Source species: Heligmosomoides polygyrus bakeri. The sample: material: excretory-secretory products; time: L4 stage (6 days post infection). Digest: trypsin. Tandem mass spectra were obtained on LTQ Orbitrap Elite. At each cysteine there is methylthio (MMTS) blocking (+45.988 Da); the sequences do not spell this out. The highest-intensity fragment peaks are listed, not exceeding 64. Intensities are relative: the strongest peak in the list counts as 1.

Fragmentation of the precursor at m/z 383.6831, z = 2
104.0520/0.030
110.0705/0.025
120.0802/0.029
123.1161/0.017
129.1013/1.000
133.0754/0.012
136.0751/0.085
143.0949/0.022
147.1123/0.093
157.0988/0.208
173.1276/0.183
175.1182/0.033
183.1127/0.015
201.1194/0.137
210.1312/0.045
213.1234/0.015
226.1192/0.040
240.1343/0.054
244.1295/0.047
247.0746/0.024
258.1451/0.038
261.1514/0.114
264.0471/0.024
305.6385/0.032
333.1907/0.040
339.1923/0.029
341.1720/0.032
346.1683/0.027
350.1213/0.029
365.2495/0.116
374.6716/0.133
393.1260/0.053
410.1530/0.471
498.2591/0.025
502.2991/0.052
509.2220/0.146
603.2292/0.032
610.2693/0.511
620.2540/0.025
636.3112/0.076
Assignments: y1 at 147.1123, y3 at 410.1530, y4 at 509.2220, y5 at 610.2693, y5++ at 305.6385, b2 at 157.0988, b3 at 258.1451, b6 at 620.2540, y2-NH3 at 244.1295, y3-NH3 at 393.1260, y6-H2O++ at 346.1683, b3-H2O at 240.1343, b6-NH3 at 603.2292, a2 at 129.1013, internal CN at 264.0471, internal TVC at 350.1213
Match: GVTVCNK
Assignment confidence: high, 98%
Other candidates: none close
Theoretical neutral mass: 765.3513 Da | Mass error: +0.4 ppm | Explained intensity: 68% | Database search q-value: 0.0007